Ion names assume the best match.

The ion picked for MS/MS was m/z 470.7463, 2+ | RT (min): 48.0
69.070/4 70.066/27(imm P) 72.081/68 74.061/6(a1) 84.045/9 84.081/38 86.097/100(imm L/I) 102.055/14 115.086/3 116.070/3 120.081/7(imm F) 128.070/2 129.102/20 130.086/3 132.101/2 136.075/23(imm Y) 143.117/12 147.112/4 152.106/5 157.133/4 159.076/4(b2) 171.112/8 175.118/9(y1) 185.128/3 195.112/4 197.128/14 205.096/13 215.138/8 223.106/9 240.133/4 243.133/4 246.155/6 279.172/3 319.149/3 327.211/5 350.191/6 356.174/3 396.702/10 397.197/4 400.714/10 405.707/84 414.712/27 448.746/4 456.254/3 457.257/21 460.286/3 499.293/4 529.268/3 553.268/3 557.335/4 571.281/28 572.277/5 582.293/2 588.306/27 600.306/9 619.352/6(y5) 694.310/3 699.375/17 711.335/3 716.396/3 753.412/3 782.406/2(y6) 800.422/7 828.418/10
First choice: TGYSFPLR
Reliability: highly likely
Monoisotopic mass: 939.4814 Da
Precursor error: -3.6 ppm
Intensity explained: 24%
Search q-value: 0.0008
Source protein: Uncharacterized protein (NITMOv2_1981, A0A0K2GBS0)
Protein positions: 227-234
Species: Nitrospira moscoviensis
Measured neutral mass: 939.478 Da
Order taken from the database: T1-G2, S4-L7

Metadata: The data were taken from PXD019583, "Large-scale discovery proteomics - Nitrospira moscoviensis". Sample source (organism): Nitrospira moscoviensis. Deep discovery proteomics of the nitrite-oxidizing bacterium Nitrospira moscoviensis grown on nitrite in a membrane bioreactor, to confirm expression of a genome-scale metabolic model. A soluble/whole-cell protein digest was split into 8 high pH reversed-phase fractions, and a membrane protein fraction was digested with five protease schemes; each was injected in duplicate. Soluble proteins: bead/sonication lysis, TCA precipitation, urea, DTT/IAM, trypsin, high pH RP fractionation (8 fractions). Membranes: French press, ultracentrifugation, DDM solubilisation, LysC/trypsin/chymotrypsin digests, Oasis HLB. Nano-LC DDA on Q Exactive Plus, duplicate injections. Sample details: run type: fraction series; strain: M-1; genome: NZ_CP011801.1; material: cells; medium: NOB mineral salts medium with nitrite; setting: membrane bioreactor, steady state; extract: soluble protein fraction, high pH reversed-phase fractionated; fraction: high pH fraction 3. Protease used: trypsin.